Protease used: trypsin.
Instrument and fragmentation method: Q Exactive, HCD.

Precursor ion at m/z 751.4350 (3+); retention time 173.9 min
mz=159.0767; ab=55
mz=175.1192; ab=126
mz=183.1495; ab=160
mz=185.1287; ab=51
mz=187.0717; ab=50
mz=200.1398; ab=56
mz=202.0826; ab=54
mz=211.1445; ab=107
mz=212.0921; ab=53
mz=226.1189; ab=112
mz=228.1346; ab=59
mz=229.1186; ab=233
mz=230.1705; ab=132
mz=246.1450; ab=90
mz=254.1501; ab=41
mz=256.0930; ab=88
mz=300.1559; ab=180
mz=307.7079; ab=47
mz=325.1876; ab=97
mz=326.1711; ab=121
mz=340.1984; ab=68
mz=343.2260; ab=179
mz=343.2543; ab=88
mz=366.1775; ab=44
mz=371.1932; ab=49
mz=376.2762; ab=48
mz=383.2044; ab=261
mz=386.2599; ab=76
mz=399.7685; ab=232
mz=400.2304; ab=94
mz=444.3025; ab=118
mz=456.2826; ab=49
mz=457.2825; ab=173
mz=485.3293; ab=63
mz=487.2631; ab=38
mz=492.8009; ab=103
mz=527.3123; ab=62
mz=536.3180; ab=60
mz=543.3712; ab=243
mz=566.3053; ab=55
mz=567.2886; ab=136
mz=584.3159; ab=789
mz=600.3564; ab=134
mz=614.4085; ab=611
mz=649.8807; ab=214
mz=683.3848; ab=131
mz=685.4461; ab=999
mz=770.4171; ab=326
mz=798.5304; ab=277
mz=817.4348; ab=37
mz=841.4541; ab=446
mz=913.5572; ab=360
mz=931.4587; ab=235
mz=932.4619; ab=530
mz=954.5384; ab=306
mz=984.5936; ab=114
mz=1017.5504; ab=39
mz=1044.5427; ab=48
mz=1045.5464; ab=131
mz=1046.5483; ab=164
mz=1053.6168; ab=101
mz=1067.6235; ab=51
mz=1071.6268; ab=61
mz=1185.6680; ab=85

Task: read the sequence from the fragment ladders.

Precursor m/z 751.4350 at 3+ works out to 2251.283 Da neutral mass.

y-ion ladder, read starting at the C-terminus, from H2O plus a proton (19.018):
y1 175.1192: +156.1014 = R
y3 400.2304: +225.1112 = possibly P + Q
y4 487.2631: +87.0327 = S
y5 584.3159: +97.0528 = P
y6 683.3848: +99.0689 = V
y7 770.4171: +87.0323 = S
y8 841.4541: +71.0370 = A
y9 954.5384: +113.0843 = L/I
y10 1067.6235: +113.0851 = L/I
MH+ - last y ion: 1184.67 = unidentified residues

Series: b; read from: N-terminus; start: a proton (1.007):
b1 343.2543: +342.2470 = L/I with the terminal +229.16
b2 444.3025: +101.0482 = T
b3 543.3712: +99.0687 = V
b4 614.4085: +71.0373 = A
b5 685.4461: +71.0376 = A
b6 798.5304: +113.0843 = L/I
b7 913.5572: +115.0268 = D
b8 984.5936: +71.0364 = A
b9 1071.6268: +87.0332 = S
b10 1185.6680: +114.0412 = N

From these steps alone: (+229.16)-LTVAALDASNLLASVPS[225.1112 Da]R. Each L may be isoleucine.

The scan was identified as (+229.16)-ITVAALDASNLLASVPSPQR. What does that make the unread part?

The gap of 225.1112 is PQ, calculated 225.111.
The whole peptide comes to 2251.274 Da, against 2251.283 measured.

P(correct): 99%
Peak annotations: 159.08 -> int. AS, 175.12 -> y1, 185.13 -> int. AL, 187.07 -> int. DA, 200.14 -> int. NL-CO, 202.08 -> int. SN, 226.12 -> int. PQ, 228.13 -> int. NL, 229.12 -> int. LD, 230.17 -> intact tag, 300.16 -> int. ALD, 343.25 -> b1, 371.19 -> int. AALD, 383.20 -> y3-NH3, 400.23 -> y3, 444.30 -> b2, 487.26 -> y4, 543.37 -> b3, 566.31 -> y5-H2O, 567.29 -> y5-NH3, 584.32 -> y5, 614.41 -> b4, 683.38 -> y6, 685.45 -> b5, 770.42 -> y7, 798.53 -> b6, 841.45 -> y8, 913.56 -> b7, 954.54 -> y9, 984.59 -> b8, 1053.62 -> b9-H2O, 1067.62 -> y10, 1071.63 -> b9, 1185.67 -> b10